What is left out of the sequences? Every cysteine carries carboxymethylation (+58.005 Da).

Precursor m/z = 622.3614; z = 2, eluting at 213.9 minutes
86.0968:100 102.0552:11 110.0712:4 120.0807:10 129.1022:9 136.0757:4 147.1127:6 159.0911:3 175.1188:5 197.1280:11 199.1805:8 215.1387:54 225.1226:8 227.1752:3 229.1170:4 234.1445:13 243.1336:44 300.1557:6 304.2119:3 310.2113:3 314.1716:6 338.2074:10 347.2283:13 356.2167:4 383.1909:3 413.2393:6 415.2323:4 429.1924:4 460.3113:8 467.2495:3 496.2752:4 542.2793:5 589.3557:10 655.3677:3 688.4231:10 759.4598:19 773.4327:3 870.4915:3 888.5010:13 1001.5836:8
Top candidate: ELLEAVEILSK 0.99
Mods: none
Precursor mass error: +0.9 ppm
Bond coverage: 9 of 10
Protein: Cytoskeleton-associated protein 5 (CKAP5, U3FU80)
Residues: 268-278
Organism: Callithrix jacchus
Stretches of unproven order: E1-L2
Peak identities: 86.0968 L/I immonium | 215.1387 a2 | 243.1336 b2 | 759.4598 y7 | 888.5010 y8 | 347.2283 y3 | 234.1445 y2 | 102.0552 a1 | 589.3557 y5 | 338.2074 b3-H2O | 688.4231 y6 | 129.1022 y1-H2O | 460.3113 y4 | 199.1805 LL-CO internal | 1001.5836 y9 | 225.1226 b2-H2O | 147.1127 y1 | 300.1557 EAV internal | 413.2393 LEAV internal | 314.1716 LEA internal | 229.1170 VE internal | 356.2167 b3 | 467.2495 b4-H2O | 227.1752 LL internal | 655.3677 b6 | 870.4915 y8-H2O

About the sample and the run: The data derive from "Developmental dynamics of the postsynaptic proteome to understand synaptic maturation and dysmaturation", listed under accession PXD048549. The study's record names Callithrix jacchus and Mus musculus. Postsynaptic density purified by differential and sucrose gradient centrifugation; reduction, carboxymethylation, desalting, trypsin digestion; nano-LC C18 250 min gradient on Q Exactive HF-X, positive mode, top-10 data-dependent acquisition, label-free quantification. Protease used: trypsin. MS/MS on Q Exactive HF-X, fragmentation by HCD.